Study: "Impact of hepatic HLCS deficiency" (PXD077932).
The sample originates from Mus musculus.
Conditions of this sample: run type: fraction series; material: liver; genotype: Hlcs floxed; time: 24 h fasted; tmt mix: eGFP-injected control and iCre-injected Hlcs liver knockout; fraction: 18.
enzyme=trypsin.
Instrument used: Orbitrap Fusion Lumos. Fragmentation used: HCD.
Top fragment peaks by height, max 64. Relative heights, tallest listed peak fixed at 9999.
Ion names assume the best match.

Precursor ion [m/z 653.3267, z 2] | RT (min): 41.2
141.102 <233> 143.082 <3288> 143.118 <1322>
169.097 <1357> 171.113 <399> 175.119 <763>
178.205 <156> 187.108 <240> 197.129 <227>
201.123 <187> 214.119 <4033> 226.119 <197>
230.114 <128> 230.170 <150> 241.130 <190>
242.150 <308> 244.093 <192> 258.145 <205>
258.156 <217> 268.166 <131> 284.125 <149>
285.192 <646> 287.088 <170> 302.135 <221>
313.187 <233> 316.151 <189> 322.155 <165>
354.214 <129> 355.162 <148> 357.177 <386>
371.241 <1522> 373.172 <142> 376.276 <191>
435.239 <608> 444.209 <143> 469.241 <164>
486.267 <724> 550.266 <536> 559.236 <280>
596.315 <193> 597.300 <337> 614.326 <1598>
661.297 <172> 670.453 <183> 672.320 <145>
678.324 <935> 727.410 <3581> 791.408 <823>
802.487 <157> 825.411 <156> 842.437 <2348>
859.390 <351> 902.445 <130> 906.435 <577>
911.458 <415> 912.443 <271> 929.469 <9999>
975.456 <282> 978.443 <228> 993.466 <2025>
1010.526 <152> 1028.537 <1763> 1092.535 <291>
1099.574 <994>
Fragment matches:
y1 +R: 175.119
y2 +M[+15.9949]: 322.155
y3 +L: 435.239
y4 +D: 550.266
y5 +Q: 678.324
y6 +I: 791.408
y7 +D: 906.435
y8 +S: 993.466
y9 +V: 1092.535
b2 +AA: 143.082
b3 +A: 214.119
b4 +V: 313.187
y2-64: 258.156
y3-64: 371.241
y4-64: 486.267
y5-64: 614.326
y5-17: 661.297
y6-64: 727.410
y7-64: 842.437
y8-64: 929.469
y8-18: 975.456
y9-64: 1028.537
y10-64: 1099.574
a4: 285.192
int. AAV: 242.150
int. AVS: 258.145
int. VSD-18: 284.125
int. VSD: 302.135
int. SDI: 316.151
int. DIQ: 357.177
int. AVSD: 373.172
int. SDIQ: 444.209
Top hit: AAAVSDIQDLM[+15.9949]R, probability 0.99
PTMs: oxidation on M11; Calculated monoisotopic mass: 1304.6395 Da; Precursor mass error: -0.5 ppm; Share of listed intensity explained: 82%; Taxon: Mus musculus